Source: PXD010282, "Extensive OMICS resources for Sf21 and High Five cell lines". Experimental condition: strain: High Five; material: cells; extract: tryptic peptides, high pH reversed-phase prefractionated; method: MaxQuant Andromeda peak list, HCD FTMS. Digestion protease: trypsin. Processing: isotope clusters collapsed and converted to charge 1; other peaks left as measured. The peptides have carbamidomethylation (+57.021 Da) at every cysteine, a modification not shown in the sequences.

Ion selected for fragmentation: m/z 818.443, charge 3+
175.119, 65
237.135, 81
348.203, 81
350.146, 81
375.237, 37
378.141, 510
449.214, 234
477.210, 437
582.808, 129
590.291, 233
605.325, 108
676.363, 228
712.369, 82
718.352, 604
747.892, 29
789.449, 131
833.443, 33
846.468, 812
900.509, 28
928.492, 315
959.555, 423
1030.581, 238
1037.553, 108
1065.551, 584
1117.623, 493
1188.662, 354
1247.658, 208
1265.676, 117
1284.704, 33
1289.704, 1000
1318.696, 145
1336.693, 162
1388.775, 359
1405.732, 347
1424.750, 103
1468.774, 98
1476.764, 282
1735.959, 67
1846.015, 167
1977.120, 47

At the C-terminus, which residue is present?
That is arginine (R).

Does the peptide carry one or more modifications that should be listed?
Yes, the peptide bears cyclisation to pyroglutamate on the N-terminus.

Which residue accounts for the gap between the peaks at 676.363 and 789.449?
gap=113.086; residue=leucine or isoleucine (L/I); residue mass=113.084

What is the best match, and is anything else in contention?
#1 (pyro)-QEHVLQPLHVTASALGLATETVR - firm

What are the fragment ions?
175.119 = y1, 375.237 = y3, 605.325 = y5, 676.363 = y6, 789.449 = y7, 846.468 = y8, 959.555 = y9, 1030.581 = y10, 1117.623 = y11, 1188.662 = y12, 1289.704 = y13, 1388.775 = y14, 1735.959 = y17, 1977.120 = y19, 378.141 = b3, 477.210 = b4, 590.291 = b5, 718.352 = b6, 928.492 = b8, 1065.551 = b9, 582.808 = b10++, 1265.676 = b11, 1336.693 = b12, 712.369 = b13++, 747.892 = b14++, 1846.015 = y18-H2O, 1247.658 = b11-H2O, 1318.696 = b12-H2O, 1405.732 = b13-H2O, 1476.764 = b14-H2O, 350.146 = a3, 449.214 = a4, 1037.553 = a9, 237.135 = HV internal, 348.203 = PLH internal